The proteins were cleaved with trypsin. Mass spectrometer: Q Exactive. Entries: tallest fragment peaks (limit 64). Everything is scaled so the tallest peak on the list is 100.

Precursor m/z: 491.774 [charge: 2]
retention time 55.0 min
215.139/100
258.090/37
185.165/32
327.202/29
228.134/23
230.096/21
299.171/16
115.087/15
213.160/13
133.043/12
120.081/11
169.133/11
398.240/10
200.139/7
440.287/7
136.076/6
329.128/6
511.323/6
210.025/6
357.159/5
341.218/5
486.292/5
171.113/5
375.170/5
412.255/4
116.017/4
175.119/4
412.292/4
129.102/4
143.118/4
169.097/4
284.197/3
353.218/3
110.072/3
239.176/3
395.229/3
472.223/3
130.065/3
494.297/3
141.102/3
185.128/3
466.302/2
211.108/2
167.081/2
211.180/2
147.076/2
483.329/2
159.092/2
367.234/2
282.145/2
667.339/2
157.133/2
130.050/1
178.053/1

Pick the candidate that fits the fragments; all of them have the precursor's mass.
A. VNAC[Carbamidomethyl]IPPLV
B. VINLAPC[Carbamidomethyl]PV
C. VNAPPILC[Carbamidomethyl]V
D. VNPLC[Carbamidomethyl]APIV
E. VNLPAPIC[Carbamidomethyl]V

Option B. Matched b and y ions by option: 0 for A, 7 for B, 0 for C, 0 for D and 1 for E.

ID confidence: confident
Identified fragments:
133.043  immonium C(cam)
141.102  int. AP-CO
157.133  int. LA-CO
169.097  int. AP
185.128  int. LA
185.165  a2
200.139  int. IN-CO
213.160  b2
215.139  y2
228.134  int. IN
230.096  int. PC[Carbamidomethyl]-CO
258.090  int. PC[Carbamidomethyl]
299.171  int. NLA
327.202  b3
329.128  int. APC[Carbamidomethyl]
341.218  int. INL
357.159  y3-H2O
375.170  y3
412.255  int. INLA
412.292  a4
440.287  b4
472.223  y4
483.329  a5
494.297  b5-NH3
511.323  b5